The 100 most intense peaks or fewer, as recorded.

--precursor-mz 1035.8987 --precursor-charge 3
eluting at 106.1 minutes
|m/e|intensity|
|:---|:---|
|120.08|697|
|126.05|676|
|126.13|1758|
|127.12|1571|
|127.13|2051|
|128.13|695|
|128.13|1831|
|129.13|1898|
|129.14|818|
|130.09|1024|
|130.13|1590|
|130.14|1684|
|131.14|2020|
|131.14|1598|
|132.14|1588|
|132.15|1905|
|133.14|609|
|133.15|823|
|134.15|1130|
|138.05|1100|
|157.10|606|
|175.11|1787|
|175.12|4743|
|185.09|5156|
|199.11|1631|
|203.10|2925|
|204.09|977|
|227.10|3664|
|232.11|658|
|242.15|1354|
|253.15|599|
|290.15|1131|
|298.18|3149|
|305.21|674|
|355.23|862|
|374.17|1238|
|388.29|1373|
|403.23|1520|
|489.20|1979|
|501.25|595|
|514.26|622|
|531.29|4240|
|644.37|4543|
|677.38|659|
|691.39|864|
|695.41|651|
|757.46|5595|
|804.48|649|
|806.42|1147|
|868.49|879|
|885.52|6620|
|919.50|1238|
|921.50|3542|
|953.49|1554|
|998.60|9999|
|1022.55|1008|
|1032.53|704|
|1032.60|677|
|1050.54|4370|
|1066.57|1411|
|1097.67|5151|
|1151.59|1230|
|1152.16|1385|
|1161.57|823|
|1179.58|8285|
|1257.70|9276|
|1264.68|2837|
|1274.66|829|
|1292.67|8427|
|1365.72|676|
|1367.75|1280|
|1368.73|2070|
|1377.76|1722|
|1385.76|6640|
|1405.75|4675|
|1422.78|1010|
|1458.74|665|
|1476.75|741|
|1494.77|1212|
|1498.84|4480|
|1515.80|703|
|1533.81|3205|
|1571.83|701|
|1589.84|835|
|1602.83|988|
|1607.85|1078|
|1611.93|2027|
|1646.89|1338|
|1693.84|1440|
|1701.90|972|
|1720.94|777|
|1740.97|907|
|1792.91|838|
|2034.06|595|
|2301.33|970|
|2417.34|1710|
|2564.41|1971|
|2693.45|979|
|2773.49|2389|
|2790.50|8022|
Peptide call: TTLPEFDK[+304.2071]EELLQC[+57.0215]VLQLIQLDR
Conf.: 0.99
Modified residues: a TMTpro tag on K8 and carbamidomethylation on C14 | Theoretical neutral mass: 3104.6752 Da | Precursor mass error: -0.3 ppm | Share of listed intensity explained: 73% | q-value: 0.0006 | Neutral mass: 3104.674 Da | Residues the ladder does not order: D7-E9
Labelled peaks: 120.08 -> immonium F; 126.13 -> tag reporter; 127.12 -> tag reporter; 127.13 -> tag reporter; 128.13 -> tag reporter; 128.13 -> tag reporter; 129.13 -> tag reporter; 129.14 -> tag reporter; 130.13 -> tag reporter; 130.14 -> tag reporter; 131.14 -> tag reporter; 131.14 -> tag reporter; 132.14 -> tag reporter; 132.15 -> tag reporter; 133.14 -> tag reporter; 133.15 -> tag reporter; 134.15 -> tag reporter; 175.11 -> a2; 175.12 -> y1; 185.09 -> b2-H2O; 199.11 -> int PE-CO; 203.10 -> b2; 227.10 -> int PE; 242.15 -> int LQ; 290.15 -> y2; 298.18 -> b3-H2O; 305.21 -> tag ion; 355.23 -> int LLQ; 374.17 -> int PEF; 403.23 -> y3; 489.20 -> int PEFD; 501.25 -> int LQC[+57.0215]V; 514.26 -> y4-NH3; 531.29 -> y4; 644.37 -> y5; 677.38 -> int DK[+304.2071]E; 691.39 -> int K[+304.2071]EE; 695.41 -> int FDK[+304.2071]; 757.46 -> y6; 804.48 -> int K[+304.2071]EEL; 806.42 -> int DK[+304.2071]EE; 868.49 -> y7-NH3; 885.52 -> y7; 921.50 -> int PEFDK[+304.2071]; 998.60 -> y8; 1050.54 -> int PEFDK[+304.2071]E; 1097.67 -> y9; 1257.70 -> y10; 1365.72 -> b9; 1367.75 -> y11-H2O; 1368.73 -> y11-NH3; 1385.76 -> y11; 1476.75 -> b10-H2O; 1494.77 -> b10; 1498.84 -> y12; 1589.84 -> b11-H2O; 1607.85 -> b11; 1611.93 -> y13; 1720.94 -> b12; 1740.97 -> y14; 2417.34 -> y17; 2564.41 -> y18; 2693.45 -> y19; 2773.49 -> y20-NH3; 2790.50 -> y20

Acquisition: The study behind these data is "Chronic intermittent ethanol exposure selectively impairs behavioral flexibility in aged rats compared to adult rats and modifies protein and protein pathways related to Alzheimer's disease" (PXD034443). The sample was taken from Rattus norvegicus. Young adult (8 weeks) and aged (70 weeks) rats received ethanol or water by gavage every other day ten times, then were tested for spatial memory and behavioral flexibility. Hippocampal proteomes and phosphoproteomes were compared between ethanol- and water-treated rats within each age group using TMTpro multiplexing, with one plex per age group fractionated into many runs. Recorded for this sample: material: hippocampus; time: young adult (8 weeks old at start); tmt mix: ethanol gavage and water gavage rats; fraction: 14. Protein digestion was performed with trypsin. Instrument: Q Exactive HF.